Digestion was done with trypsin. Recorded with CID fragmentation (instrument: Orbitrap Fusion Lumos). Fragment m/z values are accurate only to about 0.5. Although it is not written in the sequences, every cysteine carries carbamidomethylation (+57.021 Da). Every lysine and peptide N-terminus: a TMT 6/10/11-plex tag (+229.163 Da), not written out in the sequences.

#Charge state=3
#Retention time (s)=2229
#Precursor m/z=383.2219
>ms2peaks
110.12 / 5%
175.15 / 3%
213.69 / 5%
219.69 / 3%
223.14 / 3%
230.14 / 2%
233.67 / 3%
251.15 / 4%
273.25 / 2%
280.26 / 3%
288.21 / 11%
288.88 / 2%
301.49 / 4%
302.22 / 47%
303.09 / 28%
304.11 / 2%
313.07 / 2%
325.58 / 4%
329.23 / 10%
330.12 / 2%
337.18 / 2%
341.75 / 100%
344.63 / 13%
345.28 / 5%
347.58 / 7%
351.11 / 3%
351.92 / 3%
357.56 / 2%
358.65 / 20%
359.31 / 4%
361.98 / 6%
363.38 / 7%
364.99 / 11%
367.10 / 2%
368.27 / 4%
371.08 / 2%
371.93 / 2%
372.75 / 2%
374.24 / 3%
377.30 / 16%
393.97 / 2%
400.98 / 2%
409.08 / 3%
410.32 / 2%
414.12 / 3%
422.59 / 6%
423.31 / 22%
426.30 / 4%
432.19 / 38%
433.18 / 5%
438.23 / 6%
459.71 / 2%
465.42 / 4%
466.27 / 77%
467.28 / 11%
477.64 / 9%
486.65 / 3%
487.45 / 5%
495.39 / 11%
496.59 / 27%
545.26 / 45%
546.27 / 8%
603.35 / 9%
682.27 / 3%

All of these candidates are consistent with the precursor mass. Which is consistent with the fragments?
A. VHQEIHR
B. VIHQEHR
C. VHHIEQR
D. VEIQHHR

Answer: C, VHHIEQR. Looking at matched b and y ions, we get 9 for A, 4 for B, 16 for C and 6 for D.

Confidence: 99%
Annotation: 110.12 [imm. H]; 175.15 [y1]; 273.25 [y4(2+)]; 302.22 [b3(2+)]; 329.23 [b1]; 341.75 [y5(2+)]; 358.65 [b4(2+)]; 377.30 [prec-H2O(3+)]; 423.31 [b5(2+)]; 432.19 [y3]; 433.18 [y3 iso1]; 438.23 [a2]; 466.27 [b2]; 467.28 [b2 iso1]; 545.26 [y4]; 546.27 [y4 iso1]; 603.35 [b3]; 682.27 [y5]